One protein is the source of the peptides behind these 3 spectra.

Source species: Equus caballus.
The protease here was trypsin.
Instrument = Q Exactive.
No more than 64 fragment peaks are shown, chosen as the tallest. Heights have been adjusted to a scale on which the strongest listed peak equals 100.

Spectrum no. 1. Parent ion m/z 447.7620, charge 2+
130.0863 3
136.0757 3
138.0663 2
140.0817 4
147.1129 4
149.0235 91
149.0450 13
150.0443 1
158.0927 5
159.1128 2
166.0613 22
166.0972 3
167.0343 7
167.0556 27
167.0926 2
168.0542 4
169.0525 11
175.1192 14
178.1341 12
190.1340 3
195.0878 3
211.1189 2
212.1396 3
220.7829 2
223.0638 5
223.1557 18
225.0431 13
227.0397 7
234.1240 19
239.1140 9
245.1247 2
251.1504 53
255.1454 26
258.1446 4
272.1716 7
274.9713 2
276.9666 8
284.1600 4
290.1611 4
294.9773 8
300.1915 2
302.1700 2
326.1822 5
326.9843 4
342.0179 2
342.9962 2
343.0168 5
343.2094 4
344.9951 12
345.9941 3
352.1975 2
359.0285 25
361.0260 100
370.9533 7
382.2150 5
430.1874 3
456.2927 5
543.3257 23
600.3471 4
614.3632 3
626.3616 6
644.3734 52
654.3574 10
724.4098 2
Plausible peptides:
- LHTSLAPR - 0.99
Ion assignments:
- y1-NH3, 158.0927
- y1, 175.1192
- a2, 223.1557
- b2, 251.1504
- y2-NH3, 255.1454
- y2, 272.1716
- int(TSL-H2O), 284.1600
- int(TSL), 302.1700
- y3-NH3, 326.1822
- y3, 343.2094
- b3, 352.1975
- y7-H2O^2, 382.2150
- y4, 456.2927
- y5, 543.3257
- y6-H2O, 626.3616
- y6, 644.3734

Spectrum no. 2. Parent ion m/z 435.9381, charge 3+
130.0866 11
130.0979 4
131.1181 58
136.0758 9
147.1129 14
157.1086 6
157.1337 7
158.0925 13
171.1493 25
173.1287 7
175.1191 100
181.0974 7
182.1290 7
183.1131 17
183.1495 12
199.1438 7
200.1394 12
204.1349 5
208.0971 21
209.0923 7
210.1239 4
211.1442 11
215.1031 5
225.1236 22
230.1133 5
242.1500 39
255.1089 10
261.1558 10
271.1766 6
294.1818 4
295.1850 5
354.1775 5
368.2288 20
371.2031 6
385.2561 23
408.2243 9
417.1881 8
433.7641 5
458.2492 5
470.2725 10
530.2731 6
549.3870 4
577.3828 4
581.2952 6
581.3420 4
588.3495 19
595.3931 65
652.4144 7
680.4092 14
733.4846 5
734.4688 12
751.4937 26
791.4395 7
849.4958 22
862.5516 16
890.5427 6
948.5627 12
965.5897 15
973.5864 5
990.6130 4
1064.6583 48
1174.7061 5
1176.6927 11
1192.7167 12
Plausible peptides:
- LQVVDRPLPIR - 0.99
Ion assignments:
- y1-H2O, 157.1086
- y1-NH3, 158.0925
- int(VV-CO), 171.1493
- y1, 175.1191
- int(PL-CO), 183.1495
- int(VV), 199.1438
- int(PL), 211.1442
- int(VD), 215.1031
- b2-NH3, 225.1236
- b2, 242.1500
- y2-NH3, 271.1766
- y3-NH3, 368.2288
- int(VDR), 371.2031
- y3, 385.2561
- y7^2, 433.7641
- int(VVDR), 470.2725
- y10-NH3^2, 588.3495
- y5, 595.3931
- y6-NH3, 734.4688
- y6, 751.4937
- b7-NH3, 791.4395
- y7-NH3, 849.4958
- y8-NH3, 948.5627
- y8, 965.5897
- y9, 1064.6583
- y10-H2O, 1174.7061
- y10, 1192.7167

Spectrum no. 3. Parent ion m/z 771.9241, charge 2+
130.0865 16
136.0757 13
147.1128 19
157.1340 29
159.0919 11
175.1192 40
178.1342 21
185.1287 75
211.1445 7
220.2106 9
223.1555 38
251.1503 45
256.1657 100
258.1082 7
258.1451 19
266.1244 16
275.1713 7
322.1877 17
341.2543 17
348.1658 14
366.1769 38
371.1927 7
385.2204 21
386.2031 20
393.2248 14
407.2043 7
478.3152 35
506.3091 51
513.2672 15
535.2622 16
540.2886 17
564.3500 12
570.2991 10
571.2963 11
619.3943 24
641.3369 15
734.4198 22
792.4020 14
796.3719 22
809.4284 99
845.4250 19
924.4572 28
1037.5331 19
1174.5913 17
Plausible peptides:
- IAAIHIDPATHQQK - 0.99
Ion assignments:
- y1-NH3, 130.0865
- y1, 147.1128
- a2, 157.1340
- b2, 185.1287
- int(IH-CO), 223.1555
- int(IH), 251.1503
- b3, 256.1657
- y2-NH3, 258.1451
- int(HQ), 266.1244
- y2, 275.1713
- int(AIH), 322.1877
- int(HID), 366.1769
- y3-H2O, 385.2204
- y3-NH3, 386.2031
- int(AAIH), 393.2248
- int(PATH), 407.2043
- a5, 478.3152
- b5, 506.3091
- int(PATHQ), 535.2622
- y4, 540.2886
- b6, 619.3943
- y5, 641.3369
- b7, 734.4198
- y7-NH3, 792.4020
- y7, 809.4284
- y8, 924.4572
- y9, 1037.5331
- y10, 1174.5913

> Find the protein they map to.
Fatty acid synthase (FASN, F7DDN1).